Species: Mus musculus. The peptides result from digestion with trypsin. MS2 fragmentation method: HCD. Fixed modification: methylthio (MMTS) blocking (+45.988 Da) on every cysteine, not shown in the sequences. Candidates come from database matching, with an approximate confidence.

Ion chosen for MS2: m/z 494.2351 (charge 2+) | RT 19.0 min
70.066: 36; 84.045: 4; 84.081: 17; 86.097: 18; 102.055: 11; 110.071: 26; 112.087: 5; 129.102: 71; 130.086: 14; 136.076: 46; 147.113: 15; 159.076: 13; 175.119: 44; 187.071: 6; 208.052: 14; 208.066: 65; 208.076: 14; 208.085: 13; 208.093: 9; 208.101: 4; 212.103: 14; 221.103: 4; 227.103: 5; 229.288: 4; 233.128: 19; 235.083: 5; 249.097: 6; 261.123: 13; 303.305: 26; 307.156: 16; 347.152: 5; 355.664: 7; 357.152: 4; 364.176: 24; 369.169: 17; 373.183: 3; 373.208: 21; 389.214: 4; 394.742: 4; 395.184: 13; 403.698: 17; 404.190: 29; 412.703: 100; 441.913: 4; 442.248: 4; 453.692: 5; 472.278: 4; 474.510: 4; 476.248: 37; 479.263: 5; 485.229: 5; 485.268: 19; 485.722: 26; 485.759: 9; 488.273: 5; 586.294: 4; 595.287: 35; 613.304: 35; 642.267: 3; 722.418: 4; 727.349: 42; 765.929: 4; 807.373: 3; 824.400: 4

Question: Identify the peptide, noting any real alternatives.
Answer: YPNHSVDR 99%

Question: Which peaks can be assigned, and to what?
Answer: {"P immonium": 70.066, "H immonium": 110.071, "R-NH3 immonium": 112.087, "Y immonium": 136.076, "y1": 175.119, "internal PN": 212.103, "a2": 233.128, "b2": 261.123, "y5²⁺": 307.156, "y6-NH3²⁺": 355.664, "b3-H2O": 357.152, "y6²⁺": 364.176, "y3": 389.214, "y7-H2O²⁺": 403.698, "y7-NH3²⁺": 404.190, "y7²⁺": 412.703, "y4": 476.248, "parent-H2O²⁺": 485.229, "parent-NH3²⁺": 485.722, "y5": 613.304, "y6": 727.349, "y7-NH3": 807.373, "y7": 824.400}

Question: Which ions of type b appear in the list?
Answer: b2.